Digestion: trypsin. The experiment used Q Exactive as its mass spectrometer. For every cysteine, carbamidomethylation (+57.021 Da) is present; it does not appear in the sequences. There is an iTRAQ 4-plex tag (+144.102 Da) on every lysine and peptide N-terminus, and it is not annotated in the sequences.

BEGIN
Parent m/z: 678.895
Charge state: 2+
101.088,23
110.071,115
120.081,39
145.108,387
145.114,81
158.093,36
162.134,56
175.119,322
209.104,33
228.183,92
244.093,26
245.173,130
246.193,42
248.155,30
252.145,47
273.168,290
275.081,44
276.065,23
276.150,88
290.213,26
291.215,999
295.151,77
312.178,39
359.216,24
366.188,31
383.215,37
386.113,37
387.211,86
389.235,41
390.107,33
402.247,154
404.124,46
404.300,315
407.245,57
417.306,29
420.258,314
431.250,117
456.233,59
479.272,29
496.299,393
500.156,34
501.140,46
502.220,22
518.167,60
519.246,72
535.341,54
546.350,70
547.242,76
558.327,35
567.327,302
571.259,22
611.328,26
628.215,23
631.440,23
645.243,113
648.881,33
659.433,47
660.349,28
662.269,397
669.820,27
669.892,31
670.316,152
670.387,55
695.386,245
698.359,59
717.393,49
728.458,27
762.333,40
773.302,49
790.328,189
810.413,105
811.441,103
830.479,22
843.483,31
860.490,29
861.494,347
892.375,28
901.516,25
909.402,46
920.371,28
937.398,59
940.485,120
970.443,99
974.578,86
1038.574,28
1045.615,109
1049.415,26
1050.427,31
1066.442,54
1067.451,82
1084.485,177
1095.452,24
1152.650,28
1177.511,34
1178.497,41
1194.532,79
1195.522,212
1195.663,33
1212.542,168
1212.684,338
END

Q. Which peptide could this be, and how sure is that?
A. KELSDIAHR
Confidence: 99%

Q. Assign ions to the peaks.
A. y4 496.30, tag ion 145.11, b5 861.49, y1 175.12, y8 940.49, b5²⁺ 431.25, imm(H) 110.07, b7 1045.62, y7 811.44, b6 974.58, y2-NH3 295.15, b2 546.35, y6 698.36, prec-NH3²⁺ 670.39, b3 659.43, y2 312.18, y3 383.22, y1-NH3 158.09, y3-NH3 366.19, prec-H2O²⁺ 669.89, b5-H2O 843.48, b1 417.31, y4-NH3 479.27, b4-H2O 728.46, y5 611.33, a3 631.44

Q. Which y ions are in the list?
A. y1, y2, y3, y4, y5, y6, y7 and y8.